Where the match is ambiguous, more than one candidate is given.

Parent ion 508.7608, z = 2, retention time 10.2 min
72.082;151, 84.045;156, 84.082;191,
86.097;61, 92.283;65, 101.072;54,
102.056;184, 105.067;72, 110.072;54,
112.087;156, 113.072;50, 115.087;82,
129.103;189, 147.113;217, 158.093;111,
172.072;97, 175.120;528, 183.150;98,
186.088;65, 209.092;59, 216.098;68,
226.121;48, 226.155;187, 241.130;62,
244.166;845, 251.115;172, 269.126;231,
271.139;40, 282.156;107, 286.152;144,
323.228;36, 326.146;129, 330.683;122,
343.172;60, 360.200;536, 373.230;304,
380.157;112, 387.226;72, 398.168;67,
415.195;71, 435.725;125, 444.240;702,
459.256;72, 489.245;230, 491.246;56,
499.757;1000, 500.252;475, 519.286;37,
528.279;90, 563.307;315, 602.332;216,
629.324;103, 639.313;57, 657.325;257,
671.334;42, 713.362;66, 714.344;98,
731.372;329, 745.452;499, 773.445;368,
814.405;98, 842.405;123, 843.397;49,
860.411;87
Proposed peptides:
1. ERELEGQR 99%
Calculated mass: 1015.5047 Da; Share of listed intensity explained: 55%
Labelled peaks: p-H2O²⁺ at 499.757, y7²⁺ at 444.240, y3 at 360.200, y1 at 175.120, p-NH3²⁺ at 500.252, y6 at 731.372, b5 at 657.325, b2-NH3 at 269.126, y4 at 489.245, y5 at 602.332, a1 at 102.056, Imm-R-NH3 at 112.087, Imm-E-H2O at 84.045, b2 at 286.152, y7-NH3²⁺ at 435.725, b7 at 842.405, y1-NH3 at 158.093, a5 at 629.324, b6 at 714.344, a7 at 814.405, b4 at 528.279, b3 at 415.195, b3-NH3 at 398.168, y6-H2O at 713.362, internal GQ at 186.088, Imm-L/I at 86.097, y3-NH3 at 343.172, b5-H2O at 639.313, Imm-Q at 101.072

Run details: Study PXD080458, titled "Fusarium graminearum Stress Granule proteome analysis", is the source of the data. Organism: Fusarium graminearum. Enzyme: trypsin. Instrument for these spectra: Q Exactive.